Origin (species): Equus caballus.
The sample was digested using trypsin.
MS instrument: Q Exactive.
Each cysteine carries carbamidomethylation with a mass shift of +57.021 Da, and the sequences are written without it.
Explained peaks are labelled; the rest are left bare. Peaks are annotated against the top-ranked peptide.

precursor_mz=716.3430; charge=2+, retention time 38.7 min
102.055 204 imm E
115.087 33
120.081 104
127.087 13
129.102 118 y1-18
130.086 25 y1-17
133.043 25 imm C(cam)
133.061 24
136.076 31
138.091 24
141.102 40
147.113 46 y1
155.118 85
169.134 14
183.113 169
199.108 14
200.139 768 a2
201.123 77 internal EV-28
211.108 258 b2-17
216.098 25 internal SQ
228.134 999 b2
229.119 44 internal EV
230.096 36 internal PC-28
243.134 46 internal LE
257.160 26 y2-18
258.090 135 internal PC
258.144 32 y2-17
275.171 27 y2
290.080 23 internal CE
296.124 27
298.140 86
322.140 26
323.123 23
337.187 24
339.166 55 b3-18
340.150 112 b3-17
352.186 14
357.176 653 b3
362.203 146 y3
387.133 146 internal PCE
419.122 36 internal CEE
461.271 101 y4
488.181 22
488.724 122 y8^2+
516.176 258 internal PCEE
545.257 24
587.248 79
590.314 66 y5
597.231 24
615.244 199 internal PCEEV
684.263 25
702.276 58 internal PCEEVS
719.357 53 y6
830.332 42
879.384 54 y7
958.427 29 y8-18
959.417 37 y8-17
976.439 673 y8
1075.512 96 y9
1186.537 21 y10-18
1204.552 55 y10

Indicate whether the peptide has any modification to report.
No, none to report.

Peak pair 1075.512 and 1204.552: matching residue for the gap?
A residue mass of 129.043, that of glutamate (E), matches the observed gap of 129.040.

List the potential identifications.
NLEVPCEEVSQK (prob. 99%)

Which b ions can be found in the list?
b2 and b3.

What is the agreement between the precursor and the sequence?
Referenced to the computed m/z of 716.3428, the error is +0.2 ppm.

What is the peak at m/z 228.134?
For m/z 228.134, the assignment is b2: the first 2 residues (NL), charge 1+.